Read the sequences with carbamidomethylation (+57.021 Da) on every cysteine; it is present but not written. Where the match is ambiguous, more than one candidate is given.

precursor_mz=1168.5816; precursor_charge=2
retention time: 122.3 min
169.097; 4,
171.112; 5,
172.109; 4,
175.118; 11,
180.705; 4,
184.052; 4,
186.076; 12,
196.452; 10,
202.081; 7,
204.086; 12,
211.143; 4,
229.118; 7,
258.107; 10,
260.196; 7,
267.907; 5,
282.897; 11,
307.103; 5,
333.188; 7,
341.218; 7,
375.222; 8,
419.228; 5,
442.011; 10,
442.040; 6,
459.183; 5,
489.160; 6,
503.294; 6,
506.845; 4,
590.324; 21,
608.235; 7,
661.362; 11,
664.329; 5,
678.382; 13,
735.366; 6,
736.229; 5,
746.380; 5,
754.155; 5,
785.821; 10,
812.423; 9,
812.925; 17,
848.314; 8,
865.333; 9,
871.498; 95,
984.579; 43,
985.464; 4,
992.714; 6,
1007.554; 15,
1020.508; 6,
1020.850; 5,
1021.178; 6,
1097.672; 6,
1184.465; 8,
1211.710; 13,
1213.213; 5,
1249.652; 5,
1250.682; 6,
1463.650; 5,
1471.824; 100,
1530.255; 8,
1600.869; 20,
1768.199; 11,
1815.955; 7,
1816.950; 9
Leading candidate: SSTMNSQEPYNILPLASSQIR
Certainty: very strong, 99%
Mods: none | Bonds covered: 12 of 20 | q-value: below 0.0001 | From protein: Conserved oligomeric Golgi complex subunit 1 (COG1, A0A671UI04) | Species: Sparus aurata | Stretches of unproven order: S1-N5, P9-Y10, P14-L15, S18-I20
Matched peaks: 175.118 is y1, 202.081 is int NS, 211.143 is int LP, 258.107 is b3-H2O, 341.218 is int NIL, 459.183 is int NSQE, 503.294 is y4, 590.324 is y5, 608.235 is b6, 661.362 is y6, 848.314 is b8-NH3, 865.333 is b8, 871.498 is y8, 984.579 is y9, 1097.672 is y10, 1211.710 is y11, 1471.824 is y13, 1600.869 is y14, 1815.955 is y16, 1816.950 is y16 isotope

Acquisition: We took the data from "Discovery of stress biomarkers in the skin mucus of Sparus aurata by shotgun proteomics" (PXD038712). The biological source of the sample is Sparus aurata. Conditions of this sample: material: skin mucus; treatment: hypoxia. Protein cleavage by trypsin. Instrument used: Q Exactive.